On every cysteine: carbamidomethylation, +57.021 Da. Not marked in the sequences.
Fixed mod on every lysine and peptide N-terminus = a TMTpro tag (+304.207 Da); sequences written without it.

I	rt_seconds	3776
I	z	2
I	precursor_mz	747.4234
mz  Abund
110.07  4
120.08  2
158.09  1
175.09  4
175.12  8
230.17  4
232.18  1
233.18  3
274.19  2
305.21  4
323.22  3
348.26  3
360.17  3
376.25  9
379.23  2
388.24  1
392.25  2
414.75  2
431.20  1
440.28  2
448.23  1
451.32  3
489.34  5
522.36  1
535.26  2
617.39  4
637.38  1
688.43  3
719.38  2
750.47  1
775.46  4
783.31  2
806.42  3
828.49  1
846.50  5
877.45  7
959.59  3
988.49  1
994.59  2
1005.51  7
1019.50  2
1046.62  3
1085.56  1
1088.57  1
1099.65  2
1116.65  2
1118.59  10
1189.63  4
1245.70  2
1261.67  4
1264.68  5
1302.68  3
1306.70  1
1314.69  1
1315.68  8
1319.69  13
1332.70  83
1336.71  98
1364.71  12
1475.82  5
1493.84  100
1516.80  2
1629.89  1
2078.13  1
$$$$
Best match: ALQASALSAW(+15.99)R (prob. 75%)
Interpreted peaks:
158.09	y1-NH3
175.12	y1
305.21	intact tag
348.26	a1
360.17	y2-NH3
376.25	b1
431.20	y3-NH3
448.23	y3
489.34	b2
535.26	y4
617.39	b3
688.43	b4
719.38	y6
775.46	b5
806.42	y7
828.49	b6-H2O
846.50	b6
877.45	y8
959.59	b7
988.49	y9-NH3
1005.51	y9
1046.62	b8
1099.65	b9-H2O
1118.59	y10
1493.84	parent

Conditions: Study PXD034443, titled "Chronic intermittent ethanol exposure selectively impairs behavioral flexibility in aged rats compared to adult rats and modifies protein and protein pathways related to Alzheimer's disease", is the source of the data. Species: Rattus norvegicus. The sample: material: hippocampus; time: aged (70 weeks old at start); tmt mix: ethanol gavage and water gavage rats; fraction: 11. Digestion of the proteins employed trypsin. The peptides were measured on Q Exactive HF.